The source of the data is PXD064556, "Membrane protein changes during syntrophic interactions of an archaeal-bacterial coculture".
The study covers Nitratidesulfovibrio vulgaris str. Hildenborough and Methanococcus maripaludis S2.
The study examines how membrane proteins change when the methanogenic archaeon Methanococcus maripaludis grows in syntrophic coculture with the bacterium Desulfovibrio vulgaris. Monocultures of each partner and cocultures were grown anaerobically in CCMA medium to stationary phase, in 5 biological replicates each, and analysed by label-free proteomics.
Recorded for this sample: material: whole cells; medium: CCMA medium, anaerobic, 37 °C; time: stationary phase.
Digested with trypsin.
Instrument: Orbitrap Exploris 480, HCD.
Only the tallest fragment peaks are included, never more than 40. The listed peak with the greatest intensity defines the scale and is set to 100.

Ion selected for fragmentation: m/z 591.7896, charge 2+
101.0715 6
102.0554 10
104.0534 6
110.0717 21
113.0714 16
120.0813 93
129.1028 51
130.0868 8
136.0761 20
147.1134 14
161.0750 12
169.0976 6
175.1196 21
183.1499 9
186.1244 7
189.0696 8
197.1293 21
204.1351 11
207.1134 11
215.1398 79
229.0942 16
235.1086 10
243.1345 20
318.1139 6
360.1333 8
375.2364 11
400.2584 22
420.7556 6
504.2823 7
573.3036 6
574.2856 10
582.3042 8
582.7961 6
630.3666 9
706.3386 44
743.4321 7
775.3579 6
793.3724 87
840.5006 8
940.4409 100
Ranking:
1) EIFSDSETVR - 99%
Elemental formula: C50H79N13O20; Calculated mass: 1181.5564 Da; Mass error: +6.9 ppm; Explained intensity: 62%; Bonds covered: 6 of 9; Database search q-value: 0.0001; Residues whose order the peaks leave open: E1-I2, D5-S6, T8-V9
Explained peaks: 102.0554: a1+; 120.0813: imm(F); 175.1196: y1+; 207.1134: internal-FS-CO; 215.1398: a2+; 235.1086: internal-FS; 243.1345: b2+; 375.2364: y3+; 504.2823: y4+; 573.3036: y5-H2O+; 574.2856: y5-NH3+; 706.3386: y6+; 775.3579: y7-H2O+; 793.3724: y7+; 940.4409: y8+